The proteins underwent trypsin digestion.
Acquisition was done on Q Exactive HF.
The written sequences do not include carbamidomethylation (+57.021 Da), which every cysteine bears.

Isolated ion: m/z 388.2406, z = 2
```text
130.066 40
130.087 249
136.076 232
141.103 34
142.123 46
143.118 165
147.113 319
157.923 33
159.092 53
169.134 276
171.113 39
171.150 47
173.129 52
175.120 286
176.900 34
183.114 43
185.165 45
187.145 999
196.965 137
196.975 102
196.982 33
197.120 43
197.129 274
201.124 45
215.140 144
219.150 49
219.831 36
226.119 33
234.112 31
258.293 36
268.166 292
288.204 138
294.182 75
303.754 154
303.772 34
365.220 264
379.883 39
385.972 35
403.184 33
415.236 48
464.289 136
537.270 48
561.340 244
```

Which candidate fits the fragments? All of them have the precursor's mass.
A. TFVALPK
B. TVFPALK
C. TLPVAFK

C, which is TLPVAFK. b and y ion matches: 1 for A, 2 for B and 6 for C.

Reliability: high
Marked peaks: a2 at 187.145; y1 at 147.113; internal PVA at 268.166; b2-H2O at 197.129; y3 at 365.220; y1-NH3 at 130.087; y5 at 561.340; internal VA-CO at 143.118; b2 at 215.140; y4 at 464.289; y2 at 294.182; internal PVAF at 415.236; internal VA at 171.113